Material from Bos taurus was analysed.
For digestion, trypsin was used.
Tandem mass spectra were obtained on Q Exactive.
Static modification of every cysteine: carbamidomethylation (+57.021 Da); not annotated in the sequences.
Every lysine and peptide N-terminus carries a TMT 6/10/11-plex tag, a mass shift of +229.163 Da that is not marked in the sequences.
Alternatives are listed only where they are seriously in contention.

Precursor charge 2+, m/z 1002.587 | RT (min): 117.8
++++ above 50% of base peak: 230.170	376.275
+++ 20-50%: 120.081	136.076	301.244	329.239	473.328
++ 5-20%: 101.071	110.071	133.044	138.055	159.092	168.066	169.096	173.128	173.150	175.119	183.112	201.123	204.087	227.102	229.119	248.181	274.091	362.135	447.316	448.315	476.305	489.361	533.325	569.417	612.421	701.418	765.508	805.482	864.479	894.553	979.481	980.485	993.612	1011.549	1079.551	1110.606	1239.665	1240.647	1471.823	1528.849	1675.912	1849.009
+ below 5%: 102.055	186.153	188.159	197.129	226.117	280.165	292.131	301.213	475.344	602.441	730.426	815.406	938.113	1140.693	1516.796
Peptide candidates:
1) VFGPAYFVEYLIK: confident, 99%
PTMs: only the fixed ones
Calculated mass: 2003.1538 Da
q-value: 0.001
Protein: Fetuin-B (FETUB, Q58D62)
Observed mass: 2003.159 Da
Residues whose order the peaks leave open: P4-A5
Explained peaks: 102.055 [immonium E], 120.081 [immonium F], 136.076 [immonium Y], 169.096 [internal PA], 201.123 [internal VE-CO], 226.117 [internal GPA], 229.119 [internal VE], 230.170 [whole tag], 301.244 [a1], 329.239 [b1], 376.275 [y1], 448.315 [a2], 476.305 [b2], 489.361 [y2], 533.325 [b3], 602.441 [y3], 701.418 [b5], 765.508 [y4], 864.479 [b6], 894.553 [y5], 993.612 [y6], 1011.549 [b7], 1110.606 [b8], 1140.693 [y7], 1239.665 [b9], 1471.823 [y10], 1528.849 [y11], 1675.912 [y12]